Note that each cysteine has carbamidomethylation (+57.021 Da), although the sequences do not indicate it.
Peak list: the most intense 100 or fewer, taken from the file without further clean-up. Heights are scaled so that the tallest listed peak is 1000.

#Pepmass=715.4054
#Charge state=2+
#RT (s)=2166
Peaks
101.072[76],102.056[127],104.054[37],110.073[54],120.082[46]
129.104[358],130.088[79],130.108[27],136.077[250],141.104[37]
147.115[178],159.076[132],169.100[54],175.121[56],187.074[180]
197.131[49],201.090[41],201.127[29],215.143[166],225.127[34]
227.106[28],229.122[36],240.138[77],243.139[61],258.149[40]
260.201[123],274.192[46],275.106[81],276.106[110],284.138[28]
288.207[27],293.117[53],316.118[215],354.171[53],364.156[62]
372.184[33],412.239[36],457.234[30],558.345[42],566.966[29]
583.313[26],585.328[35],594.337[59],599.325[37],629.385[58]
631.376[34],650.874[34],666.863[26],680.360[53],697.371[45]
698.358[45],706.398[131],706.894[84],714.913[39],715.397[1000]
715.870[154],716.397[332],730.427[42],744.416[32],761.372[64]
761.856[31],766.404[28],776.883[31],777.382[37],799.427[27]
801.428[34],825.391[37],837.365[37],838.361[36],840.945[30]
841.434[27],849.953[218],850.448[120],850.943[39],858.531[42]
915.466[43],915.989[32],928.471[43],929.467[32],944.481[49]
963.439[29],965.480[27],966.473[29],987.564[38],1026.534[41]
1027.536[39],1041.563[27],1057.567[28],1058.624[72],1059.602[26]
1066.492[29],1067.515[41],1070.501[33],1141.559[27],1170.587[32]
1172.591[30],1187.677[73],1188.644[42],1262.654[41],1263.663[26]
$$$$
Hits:
1. EIEAEKVELELK (confident, 99%)
Molecular formula: C63H108N14O23
Precursor mass error: +17.5 ppm
Intensity explained: 42%
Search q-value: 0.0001
Protein match: Golgin subfamily B member 1 (GOLGB1, Q14789)
Taxon: Homo sapiens
Precursor neutral mass: 1428.796 Da
Explained peaks:
715.40 precursor++
129.10 y1-H2O
147.12 y1
215.14 a2
706.40 precursor-H2O++
102.06 a1
260.20 y2
706.89 precursor-H2O++ 13C
130.09 y1-NH3
1187.68 y10
1058.62 y9
243.14 b2
594.34 y10++
354.17 b3-H2O
928.47 b8
730.43 y6
858.53 y7
987.56 y8
585.33 y10-H2O++
225.13 b2-H2O
631.38 y5
650.87 y11++
372.18 b3
929.47 b8 13C
1170.59 b10
130.11 y1-H2O 13C
1041.56 b9
799.43 b7
Another precursor seems to contribute: DAEMPATEKDLAEDAPWKK/3 at m/z 715.69, with b2 187.07, b3 316.12, y4 558.35, y5 629.39, y6 744.42

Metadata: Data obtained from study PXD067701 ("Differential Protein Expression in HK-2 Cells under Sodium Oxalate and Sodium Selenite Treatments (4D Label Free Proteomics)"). Organism of origin: Homo sapiens. Urea lysis, FASP trypsin digestion; nanoLC (EASY nLC 1200, 30 cm C18, 150 min gradient) on Q Exactive HF-X, data-dependent acquisition, HCD top 60. Experimental condition: strain: HK-2; material: cells; treatment: sodium oxalate. Proteins were cut into peptides with trypsin. Fragmentation = HCD.